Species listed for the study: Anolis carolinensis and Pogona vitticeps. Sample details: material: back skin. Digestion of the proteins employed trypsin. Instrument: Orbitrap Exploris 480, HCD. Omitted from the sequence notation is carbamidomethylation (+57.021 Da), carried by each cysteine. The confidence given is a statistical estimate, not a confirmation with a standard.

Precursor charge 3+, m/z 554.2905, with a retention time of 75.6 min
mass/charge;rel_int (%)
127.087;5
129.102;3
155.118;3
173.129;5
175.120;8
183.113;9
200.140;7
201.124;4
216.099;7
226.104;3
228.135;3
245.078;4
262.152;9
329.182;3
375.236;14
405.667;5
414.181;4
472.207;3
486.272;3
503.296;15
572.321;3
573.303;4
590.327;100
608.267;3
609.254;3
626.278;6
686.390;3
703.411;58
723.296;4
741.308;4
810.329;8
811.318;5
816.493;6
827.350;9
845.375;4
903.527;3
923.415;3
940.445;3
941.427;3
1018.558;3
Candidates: {"QVDEK(+43.01)DSLISQLSR": "90%"}
Modifications: carbamylation on K5 | Calculated monoisotopic mass: 1659.8428 Da | Matched intensity: 87% | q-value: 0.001 | Order taken from the database: Q1-V2, D3-E4
Ion assignments: 173.13 (SL-CO internal) | 175.12 (y1) | 183.11 (SL-H2O internal) | 200.14 (a2) | 201.12 (SL internal) | 216.10 (SQ internal) | 228.14 (b2) | 245.08 (DE internal) | 262.15 (y2) | 329.18 (ISQ internal) | 375.24 (y3) | 414.18 (b7-H2O++) | 472.21 (b4) | 486.27 (y4-NH3) | 503.30 (y4) | 572.32 (y5-H2O) | 573.30 (y5-NH3) | 590.33 (y5) | 626.28 (b5-NH3) | 686.39 (y6-NH3) | 703.41 (y6) | 741.31 (b6-NH3) | 816.49 (y7) | 827.35 (b7-H2O) | 845.38 (b7) | 903.53 (y8) | 940.45 (b8-H2O) | 941.43 (b8-NH3) | 1018.56 (y9)